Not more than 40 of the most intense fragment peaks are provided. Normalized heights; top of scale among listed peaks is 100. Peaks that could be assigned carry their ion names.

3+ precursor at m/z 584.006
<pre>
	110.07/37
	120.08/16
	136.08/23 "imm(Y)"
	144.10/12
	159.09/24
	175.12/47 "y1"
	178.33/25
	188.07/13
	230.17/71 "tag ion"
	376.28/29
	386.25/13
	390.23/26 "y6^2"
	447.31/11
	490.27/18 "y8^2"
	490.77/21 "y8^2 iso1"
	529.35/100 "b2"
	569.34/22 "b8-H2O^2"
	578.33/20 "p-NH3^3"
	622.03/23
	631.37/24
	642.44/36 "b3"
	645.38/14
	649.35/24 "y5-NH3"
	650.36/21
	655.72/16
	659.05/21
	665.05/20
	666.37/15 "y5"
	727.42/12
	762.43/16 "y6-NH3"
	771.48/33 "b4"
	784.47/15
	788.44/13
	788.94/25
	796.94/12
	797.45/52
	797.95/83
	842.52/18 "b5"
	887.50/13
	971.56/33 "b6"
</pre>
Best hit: [+229.1629]-VK[+72.0211]LEAEIATYRR [0.75]

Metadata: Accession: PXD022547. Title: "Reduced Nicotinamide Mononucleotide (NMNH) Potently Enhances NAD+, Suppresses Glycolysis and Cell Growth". The sample is from Homo sapiens. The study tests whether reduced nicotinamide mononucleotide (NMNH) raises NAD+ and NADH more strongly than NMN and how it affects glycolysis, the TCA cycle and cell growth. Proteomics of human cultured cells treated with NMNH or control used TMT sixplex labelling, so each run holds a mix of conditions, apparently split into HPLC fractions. The sample: material: cultured cells. Proteins were proteolysed with trypsin. Precursors were fragmented using HCD; instrument: Orbitrap Fusion Lumos.